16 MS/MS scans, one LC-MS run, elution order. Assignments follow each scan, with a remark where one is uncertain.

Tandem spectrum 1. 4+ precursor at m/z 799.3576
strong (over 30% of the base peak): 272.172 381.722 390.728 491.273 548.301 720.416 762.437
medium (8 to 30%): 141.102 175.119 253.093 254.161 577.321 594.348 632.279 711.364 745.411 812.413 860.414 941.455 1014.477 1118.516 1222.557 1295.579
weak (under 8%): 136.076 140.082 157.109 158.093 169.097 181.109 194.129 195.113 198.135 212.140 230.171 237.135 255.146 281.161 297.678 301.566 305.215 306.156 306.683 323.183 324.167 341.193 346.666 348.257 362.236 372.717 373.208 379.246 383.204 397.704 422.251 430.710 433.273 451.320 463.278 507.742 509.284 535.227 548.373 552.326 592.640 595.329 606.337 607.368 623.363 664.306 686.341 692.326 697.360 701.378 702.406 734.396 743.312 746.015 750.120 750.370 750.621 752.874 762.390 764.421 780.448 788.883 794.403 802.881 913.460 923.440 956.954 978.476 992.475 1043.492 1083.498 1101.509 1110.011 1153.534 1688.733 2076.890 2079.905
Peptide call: (tmtpro)-GADYTEPDS(ph)PREPPGGAHDPAPRS(ph)PR via the M+1 peak
Chance of being right: 99%
Explained peaks: 175.12 = y1, 272.17 = y2, 692.33 = y5, 346.67 = y5 2+, 860.41 = y7, 430.71 = y7 2+, 362.24 = b1, 433.27 = b2, 548.30 = b3, 711.36 = b4, 812.41 = b5, 941.46 = b6, 1153.53 = b8, 157.11 = y1-H2O, 158.09 = y1-NH3, 254.16 = y2-H2O, 255.15 = y2-NH3, 341.19 = y3-H3PO4, 594.35 = y5-H3PO4, 297.68 = y5-H3PO4 2+, 762.44 = y7-H3PO4, 381.72 = y7-H3PO4 2+, 697.36 = y14-H3PO4 2+, 794.40 = b5-H2O, 923.44 = b6-H2O, 1222.56 = b9-H3PO4, 802.88 = b12-H3PO4 2+, 956.95 = b16-H3PO4 2+, 992.48 = b17-H3PO4 2+, 1118.52 = b19-H3PO4 2+, 913.46 = a6, 141.10 = internal PA-CO, 169.10 = internal PA, 195.11 = internal PP, 253.09 = internal HD, 383.20 = internal PRE, 422.25 = internal PAPR, 535.23 = internal PGGAHD, 136.08 = immonium Y, 305.22 = whole tag

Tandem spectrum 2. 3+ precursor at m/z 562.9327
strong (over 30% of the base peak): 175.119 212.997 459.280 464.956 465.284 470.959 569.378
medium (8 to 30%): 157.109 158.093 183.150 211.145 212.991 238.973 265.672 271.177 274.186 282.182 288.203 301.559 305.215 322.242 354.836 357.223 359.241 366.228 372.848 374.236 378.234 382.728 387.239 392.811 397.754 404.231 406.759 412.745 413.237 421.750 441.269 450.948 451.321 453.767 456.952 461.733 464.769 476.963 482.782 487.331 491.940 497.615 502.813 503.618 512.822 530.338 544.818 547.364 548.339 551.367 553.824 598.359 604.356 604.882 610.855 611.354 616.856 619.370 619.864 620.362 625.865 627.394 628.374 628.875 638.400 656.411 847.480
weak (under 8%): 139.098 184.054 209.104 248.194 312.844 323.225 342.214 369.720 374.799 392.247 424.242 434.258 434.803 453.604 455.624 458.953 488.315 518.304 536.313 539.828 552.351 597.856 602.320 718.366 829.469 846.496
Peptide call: unidentified

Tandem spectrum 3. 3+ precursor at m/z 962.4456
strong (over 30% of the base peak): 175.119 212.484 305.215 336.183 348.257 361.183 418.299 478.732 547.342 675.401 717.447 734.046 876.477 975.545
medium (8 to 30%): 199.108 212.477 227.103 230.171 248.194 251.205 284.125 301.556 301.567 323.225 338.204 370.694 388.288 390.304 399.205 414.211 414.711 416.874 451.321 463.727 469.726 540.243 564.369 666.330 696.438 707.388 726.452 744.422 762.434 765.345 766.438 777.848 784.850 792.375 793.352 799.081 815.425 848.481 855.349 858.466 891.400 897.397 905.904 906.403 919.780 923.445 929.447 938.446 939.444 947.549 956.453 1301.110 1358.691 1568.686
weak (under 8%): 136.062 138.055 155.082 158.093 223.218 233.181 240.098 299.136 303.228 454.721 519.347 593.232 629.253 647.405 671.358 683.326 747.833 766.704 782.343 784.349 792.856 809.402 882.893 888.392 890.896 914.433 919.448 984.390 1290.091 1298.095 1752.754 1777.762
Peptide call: (tmtpro)-LEQSNVPEGPGSGTGDESS(ph)GPRGER via the M+2 peak
Chance of being right: 80%
Lower-ranked matches: (tmtpro)-LEQSNVPEGPGSGTGDES(ph)SGPRGER via the M+2 peak - 15%
Too few site-determining ions to place the modification firmly.
Explained peaks (best match): 175.12 = y1, 361.18 = y3, 671.36 = y6, 336.18 = y6 2+, 418.30 = b1, 547.34 = b2, 675.40 = b3, 762.43 = b4, 876.48 = b5, 975.55 = b6, 158.09 = y1-NH3, 370.69 = y7-H3PO4 2+, 414.21 = y8-H3PO4 2+, 956.45 = y9-H3PO4, 478.73 = y9-H3PO4 2+, 792.86 = y17-H3PO4 2+, 905.90 = y19-H3PO4 2+, 744.42 = b4-H2O, 858.47 = b5-H2O, 390.30 = a1, 519.35 = a2, 647.41 = a3, 848.48 = a5, 947.55 = a6, 284.13 = internal PEG, 299.14 = internal GPGS, 305.22 = whole tag, 414.71 = y8-H3PO4 2+ isotope, 793.35 = y17-H3PO4 2+ isotope, 906.40 = y19-H3PO4 2+ isotope

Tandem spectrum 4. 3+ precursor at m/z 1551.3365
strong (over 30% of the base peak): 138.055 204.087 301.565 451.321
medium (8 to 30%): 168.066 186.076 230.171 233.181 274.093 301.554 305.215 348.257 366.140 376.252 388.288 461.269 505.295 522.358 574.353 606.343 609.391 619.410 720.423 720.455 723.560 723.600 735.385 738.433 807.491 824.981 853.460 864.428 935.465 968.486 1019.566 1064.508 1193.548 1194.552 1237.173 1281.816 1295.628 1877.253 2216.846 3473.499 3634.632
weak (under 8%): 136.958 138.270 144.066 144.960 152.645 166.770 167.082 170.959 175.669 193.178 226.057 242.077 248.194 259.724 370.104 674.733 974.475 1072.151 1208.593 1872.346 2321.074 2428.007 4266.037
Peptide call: (tmtpro)-AETEEAEEPEEDGEDNASGSAS(ph)K(tmtpro)HS(ph)PTEDDESAK(tmtpro) via the M+2 peak
Chance of being right: 25%
Lower-ranked matches: (tmtpro)-AETEEAEEPEEDGEDNAS(ph)GSASK(tmtpro)HS(ph)PTEDDESAK(tmtpro) via the M+2 peak - 25%; (tmtpro)-AETEEAEEPEEDGEDNASGS(ph)ASK(tmtpro)HS(ph)PTEDDESAK(tmtpro) via the M+2 peak - 25%; (tmtpro)-AETEEAEEPEEDGEDNAS(ph)GSAS(ph)K(tmtpro)HSPTEDDESAK(tmtpro) via the M+2 peak - 5%; other - 20%
Too few site-determining ions to place the modification firmly.
Explained peaks (best match): 451.32 = y1, 522.36 = y2, 609.39 = y3, 738.43 = y4, 853.46 = y5, 968.49 = y6, 1295.63 = y9, 376.25 = b1, 505.30 = b2, 606.34 = b3, 735.39 = b4, 864.43 = b5, 935.47 = b6, 1064.51 = b7, 1193.55 = b8, 720.42 = y4-H2O, 348.26 = a1, 305.22 = whole tag, 1194.55 = b8 isotope

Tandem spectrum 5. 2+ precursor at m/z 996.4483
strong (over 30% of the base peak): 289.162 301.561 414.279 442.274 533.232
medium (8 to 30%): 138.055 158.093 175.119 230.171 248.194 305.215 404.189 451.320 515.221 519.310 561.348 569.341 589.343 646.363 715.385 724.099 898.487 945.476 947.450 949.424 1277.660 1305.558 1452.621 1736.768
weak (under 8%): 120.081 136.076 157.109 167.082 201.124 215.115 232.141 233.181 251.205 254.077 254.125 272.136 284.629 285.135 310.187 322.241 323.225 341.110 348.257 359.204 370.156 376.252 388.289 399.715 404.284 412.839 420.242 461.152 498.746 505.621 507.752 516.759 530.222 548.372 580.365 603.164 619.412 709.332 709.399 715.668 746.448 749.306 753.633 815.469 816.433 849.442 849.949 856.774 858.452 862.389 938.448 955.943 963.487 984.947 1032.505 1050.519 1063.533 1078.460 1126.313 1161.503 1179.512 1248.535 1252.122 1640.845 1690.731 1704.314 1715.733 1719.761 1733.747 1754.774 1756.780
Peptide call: (tmtpro)-HFGS(ph)TESITDEDGGR
Chance of being right: 85%
Lower-ranked matches: other - 15%
Explained peaks: 175.12 = y1, 232.14 = y2, 289.16 = y3, 404.19 = y4, 533.23 = y5, 749.31 = y7, 862.39 = y8, 949.42 = y9, 1078.46 = y10, 1179.51 = y11, 442.27 = b1, 589.34 = b2, 646.36 = b3, 157.11 = y1-H2O, 158.09 = y1-NH3, 215.12 = y2-NH3, 272.14 = y3-NH3, 515.22 = y5-H2O, 1161.50 = y11-H2O, 1248.54 = y12-H3PO4, 1305.56 = y13-H3PO4, 1452.62 = y14-H3PO4, 715.39 = b4-H3PO4, 816.43 = b5-H3PO4, 945.48 = b6-H3PO4, 1032.51 = b7-H3PO4, 516.76 = b7-H3PO4 2+, 414.28 = a1, 561.35 = a2, 947.45 = prec-H3PO4 2+, 201.12 = internal SI, 461.15 = internal TDED, 120.08 = immonium F, 305.22 = whole tag

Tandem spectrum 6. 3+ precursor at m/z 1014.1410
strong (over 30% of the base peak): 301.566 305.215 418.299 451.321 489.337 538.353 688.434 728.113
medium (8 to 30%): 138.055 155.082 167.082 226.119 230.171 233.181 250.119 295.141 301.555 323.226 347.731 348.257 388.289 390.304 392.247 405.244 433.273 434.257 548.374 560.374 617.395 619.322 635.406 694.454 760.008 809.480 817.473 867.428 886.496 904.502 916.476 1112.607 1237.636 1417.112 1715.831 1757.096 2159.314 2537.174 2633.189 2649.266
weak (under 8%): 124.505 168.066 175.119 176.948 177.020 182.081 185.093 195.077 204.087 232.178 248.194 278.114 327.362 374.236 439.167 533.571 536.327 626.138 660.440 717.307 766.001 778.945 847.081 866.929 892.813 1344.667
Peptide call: (tmtpro)-LAAGAES(ph)PQPASGNS(ph)PSEDDRSK(tmtpro) via the M+1 peak
Chance of being right: 70%
Lower-ranked matches: (tmtpro)-LAAGAES(ph)PQPAS(ph)GNSPSEDDRSK(tmtpro) via the M+1 peak - 20%; (tmtpro)-LAAGAESPQPAS(ph)GNS(ph)PSEDDRSK(tmtpro) via the M+1 peak - 10%
Too few site-determining ions to place the modification firmly.
Explained peaks (best match): 451.32 = y1, 538.35 = y2, 694.45 = y3, 347.73 = y3 2+, 809.48 = y4, 405.24 = y4 2+, 1237.64 = y8, 619.32 = y8 2+, 418.30 = b1, 489.34 = b2, 560.37 = b3, 617.40 = b4, 688.43 = b5, 817.47 = b6, 866.93 = y14-H3PO4 2+, 886.50 = b7-H3PO4, 390.30 = a1, 660.44 = a5, 305.22 = whole tag, 867.43 = y14-H3PO4 2+ isotope

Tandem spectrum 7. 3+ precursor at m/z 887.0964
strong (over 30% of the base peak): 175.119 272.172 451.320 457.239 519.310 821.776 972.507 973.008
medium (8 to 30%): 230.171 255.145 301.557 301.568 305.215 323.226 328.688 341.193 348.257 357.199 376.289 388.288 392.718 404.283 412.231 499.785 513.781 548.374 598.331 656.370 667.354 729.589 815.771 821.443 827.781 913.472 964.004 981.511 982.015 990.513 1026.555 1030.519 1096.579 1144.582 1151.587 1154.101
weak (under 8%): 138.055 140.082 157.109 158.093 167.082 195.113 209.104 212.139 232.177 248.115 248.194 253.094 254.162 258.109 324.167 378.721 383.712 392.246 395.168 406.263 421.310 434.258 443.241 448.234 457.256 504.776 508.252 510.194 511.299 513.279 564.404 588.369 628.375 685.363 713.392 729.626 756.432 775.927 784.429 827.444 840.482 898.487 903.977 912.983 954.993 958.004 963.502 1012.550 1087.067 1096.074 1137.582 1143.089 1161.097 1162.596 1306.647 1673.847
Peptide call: (tmtpro)-VDHGAEIITQS(ph)PSRSSVAS(ph)PR via the M+1 peak
Chance of being right: 60%
Lower-ranked matches: (tmtpro)-VDHGAEIIT(ph)QSPSRSSVAS(ph)PR via the M+1 peak - 25%; (tmtpro)-VDHGAEIITQSPS(ph)RSSVAS(ph)PR via the M+1 peak - 10%
Too few site-determining ions to place the modification firmly.
Explained peaks (best match): 175.12 = y1, 272.17 = y2, 404.28 = b1, 519.31 = b2, 656.37 = b3, 328.69 = b3 2+, 713.39 = b4, 357.20 = b4 2+, 784.43 = b5, 392.72 = b5 2+, 913.47 = b6, 457.24 = b6 2+, 1026.56 = b7, 513.78 = b7 2+, 157.11 = y1-H2O, 158.09 = y1-NH3, 254.16 = y2-H2O, 255.15 = y2-NH3, 341.19 = y3-H3PO4, 412.23 = y4-H3PO4, 511.30 = y5-H3PO4, 598.33 = y6-H3PO4, 685.36 = y7-H3PO4, 513.28 = y10-H3PO4 2+, 383.71 = b5-H2O 2+, 448.23 = b6-H2O 2+, 504.78 = b7-H2O 2+, 376.29 = a1, 628.38 = a3, 756.43 = a5, 253.09 = internal DH, 258.11 = internal GAE, 395.17 = internal HGAE, 510.19 = internal ITQS(ph), 305.22 = whole tag

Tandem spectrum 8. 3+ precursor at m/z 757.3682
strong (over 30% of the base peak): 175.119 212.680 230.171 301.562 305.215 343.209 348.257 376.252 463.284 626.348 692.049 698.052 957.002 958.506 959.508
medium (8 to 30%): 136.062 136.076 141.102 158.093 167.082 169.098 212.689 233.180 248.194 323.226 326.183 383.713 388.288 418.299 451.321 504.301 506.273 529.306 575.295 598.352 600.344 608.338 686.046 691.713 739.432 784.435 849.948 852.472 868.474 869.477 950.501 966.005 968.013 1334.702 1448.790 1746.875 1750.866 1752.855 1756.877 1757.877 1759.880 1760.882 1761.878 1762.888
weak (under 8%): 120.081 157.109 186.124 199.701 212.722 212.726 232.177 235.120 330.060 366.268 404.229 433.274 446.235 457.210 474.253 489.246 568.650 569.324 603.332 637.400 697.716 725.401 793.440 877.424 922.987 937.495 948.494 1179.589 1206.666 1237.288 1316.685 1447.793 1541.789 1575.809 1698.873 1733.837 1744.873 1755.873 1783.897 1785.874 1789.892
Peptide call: (tmtpro)-ASYLES(ph)EK(tmtpro)S(ph)YPAR via the M+1 peak
Chance of being right: 99%
Explained peaks: 175.12 = y1, 343.21 = y3, 506.27 = y4, 376.25 = b1, 463.28 = b2, 626.35 = b3, 739.43 = b4, 868.47 = b5, 157.11 = y1-H2O, 158.09 = y1-NH3, 326.18 = y3-NH3, 489.25 = y4-NH3, 575.30 = y5-H3PO4, 504.30 = y6-H3PO4 2+, 608.34 = b3-H2O, 937.50 = b6-H3PO4, 348.26 = a1, 598.35 = a3, 136.08 = immonium Y, 305.22 = whole tag, 869.48 = b5 isotope

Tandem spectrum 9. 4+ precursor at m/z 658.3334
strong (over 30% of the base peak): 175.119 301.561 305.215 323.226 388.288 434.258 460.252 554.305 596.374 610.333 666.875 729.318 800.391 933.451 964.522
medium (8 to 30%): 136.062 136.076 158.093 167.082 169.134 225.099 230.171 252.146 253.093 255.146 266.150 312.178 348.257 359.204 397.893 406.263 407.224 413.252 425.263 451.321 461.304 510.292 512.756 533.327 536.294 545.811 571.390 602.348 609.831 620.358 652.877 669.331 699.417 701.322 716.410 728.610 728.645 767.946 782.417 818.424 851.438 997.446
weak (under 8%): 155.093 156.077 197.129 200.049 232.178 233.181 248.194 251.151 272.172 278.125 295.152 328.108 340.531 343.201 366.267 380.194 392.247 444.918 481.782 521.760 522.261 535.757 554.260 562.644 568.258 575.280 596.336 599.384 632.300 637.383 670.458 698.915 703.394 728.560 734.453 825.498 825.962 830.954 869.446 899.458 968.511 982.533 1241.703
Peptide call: (tmtpro)-EVSM(ox)DDHK(tmtpro)LS(ph)LDELHR via the M+2 peak
Chance of being right: 99%
Explained peaks: 175.12 = y1, 312.18 = y2, 425.26 = y3, 554.31 = y4, 669.33 = y5, 782.42 = y6, 434.26 = b1, 533.33 = b2, 620.36 = b3, 997.45 = b6, 158.09 = y1-NH3, 295.15 = y2-NH3, 536.29 = y4-H2O, 851.44 = y7-H3PO4, 964.52 = y8-H3PO4, 698.92 = y9-H3PO4 2+, 602.35 = b3-H2O, 703.39 = b4-CH4SO, 818.42 = b5-CH4SO, 933.45 = b6-CH4SO, 406.26 = a1, 380.19 = internal ELH, 305.22 = whole tag, 699.42 = y9-H3PO4 2+ isotope

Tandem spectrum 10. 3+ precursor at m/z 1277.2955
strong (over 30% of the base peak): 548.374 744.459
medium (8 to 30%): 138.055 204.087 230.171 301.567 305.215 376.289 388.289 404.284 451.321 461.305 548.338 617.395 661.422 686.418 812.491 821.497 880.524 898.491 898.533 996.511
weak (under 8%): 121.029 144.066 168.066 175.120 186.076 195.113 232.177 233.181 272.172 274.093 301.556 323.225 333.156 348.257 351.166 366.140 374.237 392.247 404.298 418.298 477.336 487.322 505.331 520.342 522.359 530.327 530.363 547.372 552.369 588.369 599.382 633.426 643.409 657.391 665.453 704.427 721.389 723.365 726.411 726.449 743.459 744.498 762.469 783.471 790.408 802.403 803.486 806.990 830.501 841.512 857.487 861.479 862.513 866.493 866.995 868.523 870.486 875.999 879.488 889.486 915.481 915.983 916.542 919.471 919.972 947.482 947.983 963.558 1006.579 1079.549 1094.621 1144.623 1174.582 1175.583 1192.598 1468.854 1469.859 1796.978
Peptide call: [+304.2071]-SRSSEHSSIRTLC[+58.0055]SM[+15.9949]HHLAPGGS[+79.9663]APPSPLLTR via the M+2 peak
Chance of being right: 65%
Lower-ranked matches: [+304.2071]-SRS[+79.9663]SEHSSIRTLC[+58.0055]SM[+15.9949]HHLAPGGSAPPSPLLTR via the M+2 peak - 5%; other - 30%
Too few site-determining ions to place the modification firmly.
Explained peaks (best match): 175.12 = y1, 599.38 = y5, 686.42 = y6, 783.47 = y7, 880.52 = y8, 1175.58 = y11, 392.25 = b1, 548.34 = b2, 947.48 = b14 2+, 862.51 = y8-H2O, 530.33 = b2-H2O, 305.22 = whole tag, 947.98 = b14 2+ isotope

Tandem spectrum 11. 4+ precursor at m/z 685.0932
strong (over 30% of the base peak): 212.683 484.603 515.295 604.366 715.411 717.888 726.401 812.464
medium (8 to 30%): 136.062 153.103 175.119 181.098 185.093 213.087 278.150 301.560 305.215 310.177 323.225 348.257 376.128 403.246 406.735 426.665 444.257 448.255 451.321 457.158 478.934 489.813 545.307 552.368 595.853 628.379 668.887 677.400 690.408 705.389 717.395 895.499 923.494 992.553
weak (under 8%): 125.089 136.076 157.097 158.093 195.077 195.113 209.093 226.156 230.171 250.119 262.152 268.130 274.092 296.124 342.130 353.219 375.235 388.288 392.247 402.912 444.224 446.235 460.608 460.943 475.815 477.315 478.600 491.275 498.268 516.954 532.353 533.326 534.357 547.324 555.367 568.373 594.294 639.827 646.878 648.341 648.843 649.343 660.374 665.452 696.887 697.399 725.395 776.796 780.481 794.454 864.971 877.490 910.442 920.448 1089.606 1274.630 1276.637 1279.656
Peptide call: (tmtpro)-ARPRPLPDEDPPT(ph)PSIAS(ph)LSR via the M+1 peak
Chance of being right: 95%
Explained peaks: 175.12 = y1, 262.15 = y2, 375.24 = y3, 910.44 = y8, 532.35 = b2, 604.37 = b8 2+, 403.25 = b8 3+, 668.89 = b9 2+, 726.40 = b10 2+, 484.60 = b10 3+, 516.95 = b11 3+, 158.09 = y1-NH3, 444.26 = y4-H3PO4, 515.30 = y5-H3PO4, 628.38 = y6-H3PO4, 715.41 = y7-H3PO4, 812.46 = y8-H3PO4, 406.74 = y8-H3PO4 2+, 594.29 = y11-H3PO4 2+, 489.81 = b6-NH3 2+, 595.85 = b8-NH3 2+, 660.37 = b9-NH3 2+, 717.40 = b10-H2O 2+, 717.89 = b10-NH3 2+, 864.97 = b13-H3PO4 2+, 348.26 = a1, 157.10 = internal PS-CO, 185.09 = internal PS, 195.11 = internal PP, 213.09 = internal PD, 342.13 = internal PDE, 376.13 = internal PPT(ph), 457.16 = internal PDED, 305.22 = whole tag

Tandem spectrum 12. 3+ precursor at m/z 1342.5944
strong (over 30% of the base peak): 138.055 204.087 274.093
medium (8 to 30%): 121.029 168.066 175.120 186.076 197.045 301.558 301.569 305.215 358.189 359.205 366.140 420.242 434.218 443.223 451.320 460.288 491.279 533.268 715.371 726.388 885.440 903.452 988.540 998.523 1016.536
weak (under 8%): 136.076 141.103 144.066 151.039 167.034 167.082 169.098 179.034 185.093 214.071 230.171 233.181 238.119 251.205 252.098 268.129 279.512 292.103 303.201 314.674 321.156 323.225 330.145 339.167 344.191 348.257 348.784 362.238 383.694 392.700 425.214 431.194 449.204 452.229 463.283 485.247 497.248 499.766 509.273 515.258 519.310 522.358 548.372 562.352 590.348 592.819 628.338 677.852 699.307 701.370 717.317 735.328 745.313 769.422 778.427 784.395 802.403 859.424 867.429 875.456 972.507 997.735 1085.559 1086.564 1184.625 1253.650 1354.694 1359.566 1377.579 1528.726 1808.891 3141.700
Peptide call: (tmtpro)-GEHSSTLPAST(ph)PSYTSGTSPTSLSSLEEDSDSSPSR
Chance of being right: 40%
Lower-ranked matches: (tmtpro)-GEHSSTLPAS(ph)TPSYTSGTSPTSLSSLEEDSDSSPSR - 15%; (tmtpro)-GEHSSTLPASTPSYTSGTSPTSLSS(ph)LEEDSDSSPSR - 10%; (tmtpro)-GEHSSTLPASTPSYTSGTSPTSLS(ph)SLEEDSDSSPSR - 5%; other - 30%
Too few site-determining ions to place the modification firmly.
Explained peaks (best match): 175.12 = y1, 359.21 = y3, 533.27 = y5, 735.33 = y7, 362.24 = b1, 491.28 = b2, 628.34 = b3, 314.67 = b3 2+, 715.37 = b4, 358.19 = b4 2+, 802.40 = b5, 903.45 = b6, 452.23 = b6 2+, 1016.54 = b7, 1184.63 = b9, 592.82 = b9 2+, 515.26 = y5-H2O, 717.32 = y7-H2O, 1377.58 = y13-H2O, 784.40 = b5-H2O, 392.70 = b5-H2O 2+, 885.44 = b6-H2O, 443.22 = b6-H2O 2+, 998.52 = b7-H2O, 499.77 = b7-H2O 2+, 1253.65 = b10-H2O, 1354.69 = b11-H3PO4, 677.85 = b11-H3PO4 2+, 463.28 = a2, 875.46 = a6, 988.54 = a7, 449.20 = internal PSYT, 136.08 = immonium Y, 305.22 = whole tag

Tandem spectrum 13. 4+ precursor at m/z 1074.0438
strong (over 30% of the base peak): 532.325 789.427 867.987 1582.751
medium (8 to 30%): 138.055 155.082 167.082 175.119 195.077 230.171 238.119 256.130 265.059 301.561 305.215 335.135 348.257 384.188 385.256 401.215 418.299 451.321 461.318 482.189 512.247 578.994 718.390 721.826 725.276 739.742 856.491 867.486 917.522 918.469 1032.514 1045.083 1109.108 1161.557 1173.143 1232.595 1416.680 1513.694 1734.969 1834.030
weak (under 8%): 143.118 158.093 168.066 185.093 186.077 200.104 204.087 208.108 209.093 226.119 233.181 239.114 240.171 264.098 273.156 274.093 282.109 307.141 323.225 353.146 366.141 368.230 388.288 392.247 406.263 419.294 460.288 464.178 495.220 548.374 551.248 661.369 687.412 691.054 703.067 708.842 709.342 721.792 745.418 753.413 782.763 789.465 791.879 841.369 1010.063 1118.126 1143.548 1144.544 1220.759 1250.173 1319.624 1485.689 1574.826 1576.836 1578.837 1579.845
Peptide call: (tmtpro)-RPETK(tmtpro)PGSTGDVPSAQQPGIPS(ph)PSAENEAGEFPLR via the M+1 peak
Chance of being right: 99%
Explained peaks: 175.12 = y1, 385.26 = y3, 532.33 = y4, 661.37 = y5, 718.39 = y6, 789.43 = y7, 918.47 = y8, 1032.51 = y9, 1161.56 = y10, 1232.60 = y11, 1319.62 = y12, 1416.68 = y13, 708.84 = y13 2+, 461.32 = b1, 687.41 = b3, 1220.76 = b5, 1734.97 = b11, 867.99 = b11 2+, 578.99 = b11 3+, 1834.03 = b12, 917.52 = b12 2+, 1045.08 = b15 2+, 1109.11 = b16 2+, 739.74 = b16 3+, 1173.14 = b17 2+, 1250.17 = b19 2+, 158.09 = y1-NH3, 368.23 = y3-NH3, 1143.55 = y10-H2O, 1485.69 = y14-H3PO4, 1582.75 = y15-H3PO4, 791.88 = y15-H3PO4 2+, 155.08 = internal PG, 167.08 = internal PS-H2O, 185.09 = internal PS, 200.10 = internal AQ, 226.12 = internal QP, 238.12 = internal PSA-H2O, 256.13 = internal PSA, 265.06 = internal PS(ph), 384.19 = internal PSAQ, 512.25 = internal PSAQQ, 305.22 = whole tag, 709.34 = y13 2+ isotope, 1144.54 = y10-H2O isotope

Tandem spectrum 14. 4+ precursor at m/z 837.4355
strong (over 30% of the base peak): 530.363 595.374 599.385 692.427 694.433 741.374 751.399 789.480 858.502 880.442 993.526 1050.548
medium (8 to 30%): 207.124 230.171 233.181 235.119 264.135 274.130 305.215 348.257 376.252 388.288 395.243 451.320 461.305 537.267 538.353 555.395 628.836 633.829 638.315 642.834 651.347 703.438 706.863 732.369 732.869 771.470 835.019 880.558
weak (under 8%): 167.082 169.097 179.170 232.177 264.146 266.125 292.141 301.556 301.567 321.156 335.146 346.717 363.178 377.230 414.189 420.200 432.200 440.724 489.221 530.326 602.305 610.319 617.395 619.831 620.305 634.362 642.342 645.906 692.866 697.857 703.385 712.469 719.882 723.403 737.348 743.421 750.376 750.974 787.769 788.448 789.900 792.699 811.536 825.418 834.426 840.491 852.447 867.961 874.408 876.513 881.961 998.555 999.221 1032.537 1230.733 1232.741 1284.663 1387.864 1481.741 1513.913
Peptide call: [+304.2071]-AC[+58.0055]TLELGPHQS[+79.9663]PALPK[+304.2071]S[+79.9663]PPGSK[+304.2071] via the M+1 peak
Chance of being right: 90%
Explained peaks: 451.32 = y1, 538.35 = y2, 595.37 = y3, 692.43 = y4, 346.72 = y4 2+, 789.48 = y5, 395.24 = y5 2+, 743.42 = y8 2+, 376.25 = b1, 537.27 = b2, 638.32 = b3, 751.40 = b4, 880.44 = b5, 993.53 = b6, 1050.55 = b7, 1284.66 = b9, 642.83 = b9 2+, 706.86 = b10 2+, 874.41 = b13 2+, 771.47 = y5-H2O, 858.50 = y6-H3PO4, 645.91 = y7-H3PO4 2+, 1387.86 = y8-H3PO4, 694.43 = y8-H3PO4 2+, 750.97 = y9-H3PO4 2+, 835.02 = y11-H3PO4 2+, 620.31 = b3-H2O, 1032.54 = b7-H2O, 633.83 = b9-H2O 2+, 697.86 = b10-H2O 2+, 1481.74 = b11-H3PO4, 741.37 = b11-H3PO4 2+, 789.90 = b12-H3PO4 2+, 825.42 = b13-H3PO4 2+, 881.96 = b14-H3PO4 2+, 348.26 = a1, 610.32 = a3, 723.40 = a4, 852.45 = a5, 169.10 = internal PA, 207.12 = internal PH-CO, 235.12 = internal PH, 266.13 = internal HQ, 292.14 = internal GPH, 363.18 = internal PHQ, 420.20 = internal GPHQ, 530.36 = internal PK[+304.2071], 811.54 = internal PALPK[+304.2071], 305.22 = whole tag

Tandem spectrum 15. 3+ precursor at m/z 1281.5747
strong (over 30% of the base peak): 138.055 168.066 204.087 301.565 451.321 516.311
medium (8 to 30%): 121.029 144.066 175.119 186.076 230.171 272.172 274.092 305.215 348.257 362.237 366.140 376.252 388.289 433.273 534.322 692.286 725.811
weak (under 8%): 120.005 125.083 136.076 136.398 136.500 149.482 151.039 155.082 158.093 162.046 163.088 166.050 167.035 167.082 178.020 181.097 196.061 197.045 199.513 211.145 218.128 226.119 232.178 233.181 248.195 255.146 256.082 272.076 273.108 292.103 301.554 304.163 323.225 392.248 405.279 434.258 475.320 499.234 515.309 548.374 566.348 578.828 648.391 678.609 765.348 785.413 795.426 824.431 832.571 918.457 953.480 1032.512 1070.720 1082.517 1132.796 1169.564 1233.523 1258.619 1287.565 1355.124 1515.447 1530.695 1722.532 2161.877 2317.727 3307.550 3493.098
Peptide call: (tmtpro)-GAT(ph)PAEDDEDK(tmtpro)DIDLFGS(ph)DEEEEDK(tmtpro) via the M+1 peak
Chance of being right: 90%
Explained peaks: 451.32 = y1, 566.35 = y2, 824.43 = y4, 953.48 = y5, 1082.52 = y6, 362.24 = b1, 433.27 = b2, 516.31 = b3-H3PO4, 1287.57 = b10-H3PO4, 405.28 = a2, 305.22 = whole tag

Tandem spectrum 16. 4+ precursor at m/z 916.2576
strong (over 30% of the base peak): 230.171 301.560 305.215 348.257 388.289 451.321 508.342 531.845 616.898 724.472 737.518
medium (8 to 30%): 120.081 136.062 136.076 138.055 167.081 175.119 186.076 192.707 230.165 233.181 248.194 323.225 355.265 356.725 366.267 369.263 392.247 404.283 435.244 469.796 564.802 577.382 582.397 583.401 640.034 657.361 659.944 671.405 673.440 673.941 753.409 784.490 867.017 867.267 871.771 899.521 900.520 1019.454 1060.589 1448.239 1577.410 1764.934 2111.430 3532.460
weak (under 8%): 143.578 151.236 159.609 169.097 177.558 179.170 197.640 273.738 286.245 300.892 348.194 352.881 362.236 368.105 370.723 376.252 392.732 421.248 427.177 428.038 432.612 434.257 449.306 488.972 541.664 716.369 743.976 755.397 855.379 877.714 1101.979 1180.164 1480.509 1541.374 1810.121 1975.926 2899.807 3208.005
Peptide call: (tmtpro)-K(tmtpro)PLDIGLPSSK(tmtpro)HS(ph)QLS(ph)DLYGK(tmtpro) via the M+2 peak
Chance of being right: 30%
Lower-ranked matches: (tmtpro)-K(tmtpro)PLDIGLPSS(ph)K(tmtpro)HS(ph)QLSDLYGK(tmtpro) via the M+2 peak - 15%; (tmtpro)-K(tmtpro)PLDIGLPS(ph)SK(tmtpro)HS(ph)QLSDLYGK(tmtpro) via the M+2 peak - 15%; (tmtpro)-K(tmtpro)PLDIGLPS(ph)S(ph)K(tmtpro)HSQLSDLYGK(tmtpro) via the M+2 peak - 10%; other - 30%
Too few site-determining ions to place the modification firmly.
Explained peaks (best match): 451.32 = y1, 508.34 = y2, 671.41 = y3, 784.49 = y4, 899.52 = y5, 737.52 = b1, 369.26 = b1 2+, 531.85 = b4 2+, 616.90 = b6 2+, 673.44 = b7 2+, 136.08 = immonium Y, 305.22 = whole tag, 673.94 = b7 2+ isotope, 900.52 = y5 isotope

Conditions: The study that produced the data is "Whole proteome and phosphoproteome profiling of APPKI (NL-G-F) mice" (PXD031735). Sampled organism(s): Mus musculus. Digestion of the proteins employed trypsin. Instrument and fragmentation method: Q Exactive HF, HCD.